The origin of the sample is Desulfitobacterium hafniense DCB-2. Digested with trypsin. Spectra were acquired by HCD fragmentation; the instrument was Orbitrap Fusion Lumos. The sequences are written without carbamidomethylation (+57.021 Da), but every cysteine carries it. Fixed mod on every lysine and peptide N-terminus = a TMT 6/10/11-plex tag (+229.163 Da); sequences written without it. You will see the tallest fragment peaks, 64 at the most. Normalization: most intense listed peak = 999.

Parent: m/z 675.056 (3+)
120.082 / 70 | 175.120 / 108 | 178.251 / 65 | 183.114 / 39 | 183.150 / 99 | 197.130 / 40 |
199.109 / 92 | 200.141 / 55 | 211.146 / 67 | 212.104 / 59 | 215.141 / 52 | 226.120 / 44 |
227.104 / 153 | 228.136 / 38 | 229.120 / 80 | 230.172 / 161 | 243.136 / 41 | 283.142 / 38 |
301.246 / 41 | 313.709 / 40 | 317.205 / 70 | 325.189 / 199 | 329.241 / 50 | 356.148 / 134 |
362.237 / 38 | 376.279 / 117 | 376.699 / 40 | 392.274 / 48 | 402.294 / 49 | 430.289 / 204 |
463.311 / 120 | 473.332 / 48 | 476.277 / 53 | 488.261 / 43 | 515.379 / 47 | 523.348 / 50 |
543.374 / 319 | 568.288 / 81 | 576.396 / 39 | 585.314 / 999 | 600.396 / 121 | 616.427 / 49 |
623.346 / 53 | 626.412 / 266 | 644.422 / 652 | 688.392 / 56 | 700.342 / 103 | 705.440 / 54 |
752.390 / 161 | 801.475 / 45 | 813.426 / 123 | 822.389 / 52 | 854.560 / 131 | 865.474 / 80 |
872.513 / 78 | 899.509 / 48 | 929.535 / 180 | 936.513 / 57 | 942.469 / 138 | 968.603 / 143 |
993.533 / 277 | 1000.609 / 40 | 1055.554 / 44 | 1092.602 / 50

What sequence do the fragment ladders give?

The precursor, m/z 675.056 with charge state 3+, has neutral mass 2022.146 Da.

y-ion ladder, read starting at the C-terminus, from H2O plus a proton (19.018):
y1 175.120: +156.102 = R
y(n) 488.261: +313.141 = a gap, left open
y(n) 585.314: +97.053 = P
y(n) 700.342: +115.028 = D
y(n) 813.426: +113.084 = L/I
y(n) 942.469: +129.043 = E
y(n) 1055.554: +113.085 = L/I
Mass difference, last y ion to MH+: 967.60 = a gap, left open

b ladder, read from the N-terminal end, beginning with a proton (1.007):
b1 317.205: +316.198 = S with the terminal +229.16
b2 430.289: +113.084 = L/I
b3 543.374: +113.085 = L/I
b4 644.422: +101.048 = T
b6 854.560: +210.138 = possibly L/I + P
b7 968.603: +114.043 = N

These singly charged ions give only part of the sequence: SLLT<gap 210.138>NLELDP<gap 313.141>R. Each L may be isoleucine.

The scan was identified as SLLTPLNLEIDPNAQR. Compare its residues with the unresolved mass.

210.138 Da is PL, whose residues add up to 210.137.
313.141 Da is NAQ, whose residues add up to 313.139.
Peptide mass: 2022.131 Da (calculated).

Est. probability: 99%
Peaks accounted for:
mz,ion
175.12,y1
183.15,int. PL-CO
197.13,int. LT-H2O
199.11,int. TP
200.14,int. LN-CO
211.15,int. PL
212.10,int. PN
215.14,int. LT
228.14,int. LN
229.12,int. ID
230.17,tag ion
243.14,int. LE
283.14,int. PNA
317.21,b1
325.19,int. PLN
402.29,a2
430.29,b2
488.26,y4
515.38,a3
543.37,b3
568.29,y5-NH3
585.31,y5
616.43,a4
626.41,b4-H2O
644.42,b4
700.34,y6
813.43,y7
854.56,b6
942.47,y8
968.60,b7
1055.55,y9